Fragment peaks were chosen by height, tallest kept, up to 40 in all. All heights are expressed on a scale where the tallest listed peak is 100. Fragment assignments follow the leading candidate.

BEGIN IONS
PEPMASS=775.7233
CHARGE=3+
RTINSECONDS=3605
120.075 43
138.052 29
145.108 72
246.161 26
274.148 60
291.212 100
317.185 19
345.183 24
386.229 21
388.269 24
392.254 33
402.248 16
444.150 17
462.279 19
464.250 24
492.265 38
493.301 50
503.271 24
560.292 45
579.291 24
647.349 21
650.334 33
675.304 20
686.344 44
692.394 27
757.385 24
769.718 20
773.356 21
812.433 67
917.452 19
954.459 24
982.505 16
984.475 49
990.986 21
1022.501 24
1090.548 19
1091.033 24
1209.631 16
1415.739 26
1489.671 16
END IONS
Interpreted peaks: 145.11 whole tag | 246.16 a1+ | 274.15 b1+ | 291.21 y1+ | 345.18 b2+ | 492.27 b3+ | 493.30 y3+ | 579.29 b4+ | 686.34 y10++ | 757.39 b11++ | 769.72 prec-H2O+++ | 917.45 y14++ | 954.46 b7+ | 984.48 y8+ | 990.99 y15++ | 1209.63 b8-NH3+
Candidates:
#1 (itraq4)-EAFSLFDK(itraq4)DGDGC(mmts)ITTK(itraq4), 99%
Molecular formula: C93[13C]9H161N22[15N]3O32S2
Calculated monoisotopic mass: 2324.1394 Da
Mass error: +3.7 ppm
Matched intensity: 49%
Bonds covered: 9 of 16
Precursor neutral mass: 2324.148 Da
Order taken from the database: L5-D7, K8-D9, G10-D11, G12-I14

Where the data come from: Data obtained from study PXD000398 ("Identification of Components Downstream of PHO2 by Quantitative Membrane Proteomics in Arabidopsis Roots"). The sample was sourced from Arabidopsis thaliana. The study searched for proteins downstream of the ubiquitin-conjugating enzyme PHO2 in Arabidopsis roots. It used iTRAQ-labelled quantitative membrane proteomics, comparing wild type and the pho2 mutant under two phosphate growth conditions, with SCX-fractionated replicate sets. Sample conditions: material: root; fraction: SCX fraction 48. Protein cleavage by trypsin. Run on TripleTOF 5600.